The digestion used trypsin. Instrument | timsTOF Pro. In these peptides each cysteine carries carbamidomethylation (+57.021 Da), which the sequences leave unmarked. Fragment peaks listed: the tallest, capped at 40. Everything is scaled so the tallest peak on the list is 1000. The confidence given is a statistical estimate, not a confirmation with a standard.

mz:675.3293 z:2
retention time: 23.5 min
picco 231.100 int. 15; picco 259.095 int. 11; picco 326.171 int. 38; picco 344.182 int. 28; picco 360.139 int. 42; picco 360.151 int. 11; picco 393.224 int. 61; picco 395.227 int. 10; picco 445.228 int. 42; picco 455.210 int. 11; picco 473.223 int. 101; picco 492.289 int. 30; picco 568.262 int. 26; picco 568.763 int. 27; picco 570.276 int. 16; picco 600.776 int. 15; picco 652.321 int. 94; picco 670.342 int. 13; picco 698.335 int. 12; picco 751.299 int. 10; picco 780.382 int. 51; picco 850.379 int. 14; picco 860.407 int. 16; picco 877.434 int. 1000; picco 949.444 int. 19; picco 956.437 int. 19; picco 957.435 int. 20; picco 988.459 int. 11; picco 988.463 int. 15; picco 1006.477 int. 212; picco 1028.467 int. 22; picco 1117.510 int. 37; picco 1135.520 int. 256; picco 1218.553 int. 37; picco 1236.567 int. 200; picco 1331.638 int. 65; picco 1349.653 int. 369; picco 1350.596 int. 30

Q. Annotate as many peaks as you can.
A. 393.22 [y3], 492.29 [y4], 652.32 [y5], 780.38 [y6], 877.43 [y7], 1006.48 [y8], 1135.52 [y9], 568.26 [y9(2+)], 1236.57 [y10], 344.18 [b3], 473.22 [b4], 570.28 [b5], 698.34 [b6], 957.44 [b8], 1028.47 [b9], 860.41 [y7-NH3], 988.46 [y8-H2O], 1117.51 [y9-H2O], 1218.55 [y10-H2O], 326.17 [b3-H2O], 455.21 [b4-H2O], 445.23 [a4], 670.34 [a6], 1349.65 [parent], 259.10 [EE internal], 360.14 [TEE internal], 568.76 [y9(2+)+i]

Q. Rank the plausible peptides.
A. {"ITEEPQCVAFR": 0.99}

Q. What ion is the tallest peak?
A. That's y7 at m/z 877.434, in other words the last 7 residues (PQCVAFR), charge 1+.

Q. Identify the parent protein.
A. Complement component 4 (A0A8C7VTG4, Oncorhynchus mykiss), residues 1503 to 1513 (not unique: other genes encoding it, 5).

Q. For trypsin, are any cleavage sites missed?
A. Missed cleavages: none.